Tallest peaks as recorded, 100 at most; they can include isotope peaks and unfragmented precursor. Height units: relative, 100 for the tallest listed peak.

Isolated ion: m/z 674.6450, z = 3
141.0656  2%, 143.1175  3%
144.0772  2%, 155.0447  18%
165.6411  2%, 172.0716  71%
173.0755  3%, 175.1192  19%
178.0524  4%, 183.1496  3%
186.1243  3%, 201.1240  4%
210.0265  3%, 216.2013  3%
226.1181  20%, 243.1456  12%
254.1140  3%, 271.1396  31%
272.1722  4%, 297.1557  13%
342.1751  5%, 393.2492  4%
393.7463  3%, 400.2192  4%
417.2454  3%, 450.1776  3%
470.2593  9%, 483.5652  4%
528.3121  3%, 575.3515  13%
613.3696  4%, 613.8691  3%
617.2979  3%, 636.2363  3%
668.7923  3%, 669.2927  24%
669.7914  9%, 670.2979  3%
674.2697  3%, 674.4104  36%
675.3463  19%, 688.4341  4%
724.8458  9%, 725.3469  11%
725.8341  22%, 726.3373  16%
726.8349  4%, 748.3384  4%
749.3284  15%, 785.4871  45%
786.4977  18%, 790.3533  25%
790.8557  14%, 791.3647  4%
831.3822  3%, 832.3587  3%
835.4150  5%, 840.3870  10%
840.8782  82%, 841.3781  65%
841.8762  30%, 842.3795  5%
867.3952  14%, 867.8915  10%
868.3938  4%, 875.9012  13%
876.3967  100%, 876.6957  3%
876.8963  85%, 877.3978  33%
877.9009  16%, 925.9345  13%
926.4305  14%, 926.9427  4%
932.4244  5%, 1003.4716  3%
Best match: GNVATEISTERDLGQ[Deamidated]C[Carbamidomethyl]DR (0.95)
Mass error: +0.6 ppm | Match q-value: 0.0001 | Source protein: Apolipoprotein B-100 (APOB, P04114) | Order not fixed by the main ion series: G1-N2, S8-D12, G14-Q15, C16-D17
Peaks accounted for: y1 = 175.1192, y3 = 450.1776, y5 = 636.2363, y6 = 749.3284, y11^2+ = 669.2927, y12^2+ = 725.8341, y13^2+ = 790.3533, y14^2+ = 840.8782, y15^2+ = 876.3967, y16^2+ = 925.9345, b2 = 172.0716, b3 = 271.1396, b4 = 342.1751, y14-NH3^2+ = 832.3587, y15-H2O^2+ = 867.3952, b2-NH3 = 155.0447, b3-NH3 = 254.1140, a2 = 144.0772, a3 = 243.1456, internal-IS = 201.1240, b2 isotope = 173.0755, y11^2+ isotope = 669.7914, y11^2+ 2nd isotope = 670.2979, y12^2+ isotope = 726.3373, y12^2+ 2nd isotope = 726.8349, y13^2+ isotope = 790.8557, y14^2+ isotope = 841.3781, y14^2+ 2nd isotope = 841.8762, y14^2+ 3rd isotope = 842.3795, y15-H2O^2+ isotope = 867.8915, y15-H2O^2+ 2nd isotope = 868.3938, y15^2+ isotope = 876.8963, y15^2+ 2nd isotope = 877.3978, y15^2+ 3rd isotope = 877.9009, y16^2+ isotope = 926.4305

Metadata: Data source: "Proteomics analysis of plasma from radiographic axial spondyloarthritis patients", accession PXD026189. Taxonomy: Homo sapiens. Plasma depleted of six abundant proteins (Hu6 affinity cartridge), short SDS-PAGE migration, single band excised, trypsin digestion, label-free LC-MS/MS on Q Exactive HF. Experimental condition: material: depleted plasma; treatment: adalimumab; clinical group: axial spondyloarthritis, non-responder. Digestion was done with trypsin. Instrument: Q Exactive HF.